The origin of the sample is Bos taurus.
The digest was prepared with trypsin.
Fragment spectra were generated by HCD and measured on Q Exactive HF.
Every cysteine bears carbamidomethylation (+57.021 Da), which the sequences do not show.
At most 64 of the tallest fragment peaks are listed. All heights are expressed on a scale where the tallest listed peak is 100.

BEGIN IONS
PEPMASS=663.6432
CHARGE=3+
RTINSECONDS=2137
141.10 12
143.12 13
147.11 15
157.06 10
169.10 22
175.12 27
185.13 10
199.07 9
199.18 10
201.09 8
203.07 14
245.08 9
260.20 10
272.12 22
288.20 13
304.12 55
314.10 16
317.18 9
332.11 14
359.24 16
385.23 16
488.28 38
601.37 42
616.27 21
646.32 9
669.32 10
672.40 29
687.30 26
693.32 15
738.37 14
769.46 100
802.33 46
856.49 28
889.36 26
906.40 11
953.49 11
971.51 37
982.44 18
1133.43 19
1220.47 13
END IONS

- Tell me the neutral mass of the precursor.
  M = (m/z − 1.00728) × 3 = 1987.908 Da.

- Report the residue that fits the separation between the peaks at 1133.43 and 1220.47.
  A residue mass of 87.03, that of serine (S), matches the observed gap of 87.04.

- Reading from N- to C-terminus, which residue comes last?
  Arginine [R].

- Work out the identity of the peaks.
  - y7, 769.46
- b8, 802.33
- y5, 601.37
- y4, 488.28
- y9, 971.51
- y6, 672.40
- y8, 856.49
- y1, 175.12
- b7, 687.30
- b9, 889.36
- PA internal, 169.10
- b6, 616.27
- b11, 1133.43
- y3, 359.24
- DSE-H2O internal, 314.10
- y7^2, 385.23
- DS internal, 203.07
- DSE internal, 332.11
- b12, 1220.47
- y2, 288.20
- PA-CO internal, 141.10
- y9-H2O, 953.49
- AI internal, 185.13
- b2, 245.08
- EA internal, 201.09

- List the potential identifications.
  DERGSAADSEDSPAIEAIR
Match confidence: near certain, 99%

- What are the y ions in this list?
  y1, y2, y3, y4, y5, y6, y7, y8 and y9.